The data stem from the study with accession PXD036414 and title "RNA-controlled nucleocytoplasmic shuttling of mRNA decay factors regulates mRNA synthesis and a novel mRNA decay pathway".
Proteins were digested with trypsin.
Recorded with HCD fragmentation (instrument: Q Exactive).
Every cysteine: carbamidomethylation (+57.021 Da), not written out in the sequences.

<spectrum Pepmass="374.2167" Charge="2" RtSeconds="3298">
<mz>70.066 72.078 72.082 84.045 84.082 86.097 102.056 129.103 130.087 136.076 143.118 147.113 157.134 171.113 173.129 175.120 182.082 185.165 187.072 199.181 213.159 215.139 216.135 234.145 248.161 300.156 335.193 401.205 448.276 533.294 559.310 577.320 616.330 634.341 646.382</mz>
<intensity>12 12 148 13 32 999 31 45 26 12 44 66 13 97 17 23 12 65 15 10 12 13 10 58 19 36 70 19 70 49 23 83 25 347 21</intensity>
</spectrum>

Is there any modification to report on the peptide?
Negative.

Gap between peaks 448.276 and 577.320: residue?
A gap of 129.044 fits glutamate (E), residue mass 129.043.

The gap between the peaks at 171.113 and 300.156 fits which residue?
It works out to 129.043, which fits glutamate (E) (residue mass 129.043).

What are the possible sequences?
LGELTSK, 0.99

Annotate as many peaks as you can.
147.11: y1 +K
234.15: y2 +S
335.19: y3 +T
448.28: y4 +L
577.32: y5 +E
634.34: y6 +G
171.11: b2 +LG
300.16: b3 +E
129.10: y1-H2O
130.09: y1-NH3
216.14: y2-H2O
559.31: y5-H2O
616.33: y6-H2O
143.12: a2
187.07: internal GE
215.14: internal LT
401.21: internal GELT
84.05: imm. E-H2O
84.08: imm. K-NH3
86.10: imm. L/I
102.06: imm. E

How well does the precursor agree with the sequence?
The deviation from the calculated m/z of 374.2160 is +1.9 ppm.